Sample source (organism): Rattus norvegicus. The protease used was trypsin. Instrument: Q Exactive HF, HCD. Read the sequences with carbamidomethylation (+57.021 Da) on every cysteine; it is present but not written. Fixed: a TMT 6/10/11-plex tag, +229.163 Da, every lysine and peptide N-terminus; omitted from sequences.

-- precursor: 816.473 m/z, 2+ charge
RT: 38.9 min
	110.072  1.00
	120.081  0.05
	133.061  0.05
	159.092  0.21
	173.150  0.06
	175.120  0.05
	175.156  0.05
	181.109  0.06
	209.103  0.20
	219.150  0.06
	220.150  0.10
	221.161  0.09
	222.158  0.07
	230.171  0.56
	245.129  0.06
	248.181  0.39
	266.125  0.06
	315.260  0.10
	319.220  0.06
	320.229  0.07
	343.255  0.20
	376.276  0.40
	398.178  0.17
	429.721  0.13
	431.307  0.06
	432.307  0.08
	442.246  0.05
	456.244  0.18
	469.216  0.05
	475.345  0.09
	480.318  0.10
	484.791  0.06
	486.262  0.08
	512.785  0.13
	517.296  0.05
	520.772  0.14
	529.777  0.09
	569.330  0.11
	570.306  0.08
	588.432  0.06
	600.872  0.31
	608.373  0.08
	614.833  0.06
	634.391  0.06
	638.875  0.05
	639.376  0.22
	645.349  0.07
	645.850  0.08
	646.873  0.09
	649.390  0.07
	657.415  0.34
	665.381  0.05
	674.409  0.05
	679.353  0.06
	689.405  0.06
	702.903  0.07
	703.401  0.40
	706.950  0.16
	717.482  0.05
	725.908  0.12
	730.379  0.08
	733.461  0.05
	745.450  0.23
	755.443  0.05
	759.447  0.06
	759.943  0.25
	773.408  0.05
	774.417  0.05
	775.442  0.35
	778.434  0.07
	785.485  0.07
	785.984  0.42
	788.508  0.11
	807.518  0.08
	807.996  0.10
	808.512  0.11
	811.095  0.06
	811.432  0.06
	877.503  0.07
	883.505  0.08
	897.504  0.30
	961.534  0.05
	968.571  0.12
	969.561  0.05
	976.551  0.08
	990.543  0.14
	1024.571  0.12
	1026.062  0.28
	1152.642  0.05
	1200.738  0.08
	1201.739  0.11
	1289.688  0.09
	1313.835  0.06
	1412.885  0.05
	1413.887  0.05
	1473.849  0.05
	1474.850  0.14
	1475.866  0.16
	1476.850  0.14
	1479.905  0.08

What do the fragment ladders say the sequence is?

The precursor is at m/z 816.473, its charge is 2+, and its neutral mass is 1630.931 Da.

We read the y series from the C-terminus, starting from water plus a proton (19.018):
y1 376.276: +357.258 = K(+229.16)
y3 649.390: +273.114 = possibly C(+57.02) + L/I, or S + W
y4 778.434: +129.044 = E
y5 877.503: +99.069 = V
y6 1024.571: +147.068 = F
y8 1289.688: +265.117 = possibly H + Q
How far from the last y ion to MH+? 342.25 = L/I with the terminal +229.16

b series, reading in from the N-terminus, initial value a proton (1.007):
b1 343.255: +342.248 = L/I with the terminal +229.16
b2 480.318: +137.063 = H
b3 608.373: +128.055 = Q
b4 755.443: +147.070 = F

These steps get as far as LHQFVE(273.114 Da)K, leaving the gaps open. L = Leu or Ile.

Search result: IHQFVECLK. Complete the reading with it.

Gap 273.114 -> C[Carbamidomethyl]L (273.115)
Peptide mass: 1630.927 Da (calculated).

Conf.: 0.99
Matched peaks: y1 at 376.276; y3 at 649.390; y4 at 778.434; y5 at 877.503; y6 at 1024.571; y6(2+) at 512.785; y8 at 1289.688; y8(2+) at 645.349; b1 at 343.255; b2 at 480.318; b3 at 608.373; b4 at 755.443; a1 at 315.260; imm H at 110.072; imm F at 120.081; intact tag at 230.171; y8(2+) M+1 at 645.850